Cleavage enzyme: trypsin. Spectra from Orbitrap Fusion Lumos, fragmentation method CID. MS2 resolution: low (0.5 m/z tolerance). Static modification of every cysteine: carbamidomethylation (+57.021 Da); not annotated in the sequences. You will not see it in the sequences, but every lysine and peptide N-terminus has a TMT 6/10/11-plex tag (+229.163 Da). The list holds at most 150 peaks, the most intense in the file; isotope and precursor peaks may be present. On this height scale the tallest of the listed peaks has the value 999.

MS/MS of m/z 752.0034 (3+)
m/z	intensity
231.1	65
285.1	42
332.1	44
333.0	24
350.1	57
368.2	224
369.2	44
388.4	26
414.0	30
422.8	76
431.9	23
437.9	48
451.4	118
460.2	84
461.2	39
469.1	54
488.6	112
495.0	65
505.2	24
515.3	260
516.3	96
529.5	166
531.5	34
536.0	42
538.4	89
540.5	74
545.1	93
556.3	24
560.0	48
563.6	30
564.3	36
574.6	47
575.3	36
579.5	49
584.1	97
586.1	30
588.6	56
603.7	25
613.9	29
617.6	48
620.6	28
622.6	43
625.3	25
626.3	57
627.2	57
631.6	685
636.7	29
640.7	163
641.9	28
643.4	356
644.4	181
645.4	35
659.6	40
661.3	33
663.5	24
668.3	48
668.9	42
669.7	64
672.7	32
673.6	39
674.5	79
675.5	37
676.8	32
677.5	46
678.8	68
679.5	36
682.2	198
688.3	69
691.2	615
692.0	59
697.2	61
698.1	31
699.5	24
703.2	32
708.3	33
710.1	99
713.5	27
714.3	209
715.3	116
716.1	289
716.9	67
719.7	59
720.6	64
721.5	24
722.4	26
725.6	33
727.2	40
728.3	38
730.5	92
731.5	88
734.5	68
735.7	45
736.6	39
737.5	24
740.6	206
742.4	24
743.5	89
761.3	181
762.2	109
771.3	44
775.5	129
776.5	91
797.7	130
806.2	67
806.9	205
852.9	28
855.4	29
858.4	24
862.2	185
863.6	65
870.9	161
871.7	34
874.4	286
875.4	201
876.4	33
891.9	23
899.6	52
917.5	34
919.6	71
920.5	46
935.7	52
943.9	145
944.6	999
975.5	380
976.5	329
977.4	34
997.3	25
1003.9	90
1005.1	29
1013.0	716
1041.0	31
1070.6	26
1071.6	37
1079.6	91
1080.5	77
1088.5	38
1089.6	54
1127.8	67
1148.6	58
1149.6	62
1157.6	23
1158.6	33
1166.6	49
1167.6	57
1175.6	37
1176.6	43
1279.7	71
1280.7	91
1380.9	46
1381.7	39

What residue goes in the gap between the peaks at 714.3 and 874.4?
The observed gap, 160.1, agrees with the residue mass of cysteine (C) with carbamidomethylation, 160.0.

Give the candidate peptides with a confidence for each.
VTDETSGCSLTCAQFHPD
Est. probability: 0.99

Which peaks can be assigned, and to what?
ion	m/z
y2+	231.1
y3+	368.2
y4+	515.3
y5+	643.4
y6+	714.3
y7+	874.4
y8+	975.5
y9+	1088.5
y9++	545.1
y10+	1175.6
y13++	740.6
y15++	855.4
b4+	674.5
b5+	775.5
b7+	919.6
b7++	460.2
b8+	1079.6
b9+	1166.6
b9++	584.1
b10+	1279.7
b10++	640.7
b11++	691.2
b14++	870.9
b15++	943.9
y3-H2O+	350.1
y5-H2O+	625.3
b10-H2O++	631.6
y3+ 13C	369.2
y4+ 13C	516.3
y5+ 13C	644.4
b4+ 13C	675.5
y6+ 13C	715.3
y7+ 13C	875.4
b7+ 13C	920.5
b8+ 13C	1080.5

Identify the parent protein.
Pre-mRNA-processing factor 19 (PRPF19, Q9UMS4), residues 344 to 361.

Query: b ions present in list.
b4, b5, b7, b8, b9, b10, b11, b14 and b15.

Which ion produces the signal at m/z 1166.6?
The signal at m/z 1166.6 corresponds to b9+, namely the first 9 residues (VTDETSGCS), charge 1+.

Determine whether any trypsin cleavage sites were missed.
Missed sites: 0.